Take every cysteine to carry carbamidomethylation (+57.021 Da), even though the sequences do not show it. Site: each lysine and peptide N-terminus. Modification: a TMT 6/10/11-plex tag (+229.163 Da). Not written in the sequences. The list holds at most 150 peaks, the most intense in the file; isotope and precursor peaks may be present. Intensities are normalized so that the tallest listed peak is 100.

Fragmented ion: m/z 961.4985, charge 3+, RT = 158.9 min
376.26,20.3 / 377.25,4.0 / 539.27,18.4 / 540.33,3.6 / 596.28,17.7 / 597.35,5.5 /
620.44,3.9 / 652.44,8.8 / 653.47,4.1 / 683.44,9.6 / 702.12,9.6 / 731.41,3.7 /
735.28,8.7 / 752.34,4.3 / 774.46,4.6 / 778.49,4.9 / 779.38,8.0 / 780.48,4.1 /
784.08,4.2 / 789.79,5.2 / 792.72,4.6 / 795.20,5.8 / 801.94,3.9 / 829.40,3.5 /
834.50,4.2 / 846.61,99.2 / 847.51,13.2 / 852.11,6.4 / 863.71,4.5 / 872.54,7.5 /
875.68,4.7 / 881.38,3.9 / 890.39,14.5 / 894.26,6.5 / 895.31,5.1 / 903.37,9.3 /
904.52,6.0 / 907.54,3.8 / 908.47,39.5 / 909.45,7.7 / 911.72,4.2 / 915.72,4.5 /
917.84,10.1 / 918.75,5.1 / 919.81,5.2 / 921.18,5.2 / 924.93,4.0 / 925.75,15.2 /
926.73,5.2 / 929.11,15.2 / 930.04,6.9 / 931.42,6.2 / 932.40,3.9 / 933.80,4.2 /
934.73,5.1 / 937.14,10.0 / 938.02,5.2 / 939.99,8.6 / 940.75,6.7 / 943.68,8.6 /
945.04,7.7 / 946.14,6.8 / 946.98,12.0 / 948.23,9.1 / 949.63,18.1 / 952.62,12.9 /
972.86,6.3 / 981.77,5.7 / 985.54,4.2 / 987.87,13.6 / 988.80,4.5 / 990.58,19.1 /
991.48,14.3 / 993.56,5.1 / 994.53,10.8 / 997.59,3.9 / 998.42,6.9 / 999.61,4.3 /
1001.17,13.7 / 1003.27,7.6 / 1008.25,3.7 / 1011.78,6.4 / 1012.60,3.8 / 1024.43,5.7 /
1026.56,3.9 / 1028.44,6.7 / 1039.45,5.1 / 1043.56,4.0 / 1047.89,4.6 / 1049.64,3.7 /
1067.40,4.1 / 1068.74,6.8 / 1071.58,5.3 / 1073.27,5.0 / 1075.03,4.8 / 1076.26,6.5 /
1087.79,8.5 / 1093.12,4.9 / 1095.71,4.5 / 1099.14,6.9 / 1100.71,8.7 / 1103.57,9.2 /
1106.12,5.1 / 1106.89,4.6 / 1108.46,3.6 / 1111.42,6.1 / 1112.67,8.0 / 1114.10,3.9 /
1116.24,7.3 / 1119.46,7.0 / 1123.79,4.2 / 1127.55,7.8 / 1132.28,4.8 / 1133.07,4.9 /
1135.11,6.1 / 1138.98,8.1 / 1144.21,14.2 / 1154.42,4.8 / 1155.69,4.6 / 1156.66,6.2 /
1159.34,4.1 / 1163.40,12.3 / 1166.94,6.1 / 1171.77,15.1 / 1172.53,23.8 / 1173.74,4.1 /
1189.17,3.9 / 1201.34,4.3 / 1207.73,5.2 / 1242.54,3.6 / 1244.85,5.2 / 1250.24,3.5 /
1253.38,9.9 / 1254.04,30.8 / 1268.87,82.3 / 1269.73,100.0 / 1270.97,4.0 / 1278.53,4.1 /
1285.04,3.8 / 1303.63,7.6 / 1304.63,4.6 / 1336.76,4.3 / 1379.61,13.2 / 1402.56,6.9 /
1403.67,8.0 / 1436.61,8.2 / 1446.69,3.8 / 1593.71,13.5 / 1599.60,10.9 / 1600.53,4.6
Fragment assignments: y(1) +K (376.26), y(2) +Y (539.27), y(3) +G (596.28), y(4) +S (683.44), y(5) +Y (846.61), y(6) +G (903.37), y(8) +LS (1103.57), y(11) +PFV (1446.69), y(17)^2+ (987.87), b(6) (908.47), b(9) +PSD (1207.73), b(10) +A (1278.53), b(11) +T (1379.61), b(12) +G (1436.61), b(16)^2+ (946.98), b(19)^2+ +SGY (1100.71), b(20)^2+ +S (1144.21), b(21)^2+ +G (1172.53), b(22)^2+ +Y (1254.04), y(22)-H2O^2+ (1268.87), b(15)^2+ or b(6)-H2O (890.39), y(7) or b(17)^2+ (990.58), y(1) 13C (377.25), y(2) 13C (540.33), y(3) 13C (597.35), y(5) 13C (847.51), y(6) 13C (904.52), b(6) 13C (909.45)
Leading candidate: VSEYSLPSDATGPFVLSGYSGYK [99%]
Calculated mass: 2881.4791 Da
Error: -1.9 ppm
Intensity explained: 37%
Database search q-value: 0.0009
Protein: WD repeat-containing protein 91 (WDR91, A4D1P6)
Residues: 640-662
Organism: Homo sapiens
Neutral mass: 2881.474 Da

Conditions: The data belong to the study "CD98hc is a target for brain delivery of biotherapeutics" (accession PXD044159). The sample under study is from Homo sapiens. Cleaved with trypsin. Peptides were fragmented with CID and the spectra were recorded on Orbitrap Fusion. Fragment m/z values are accurate only to about 0.5.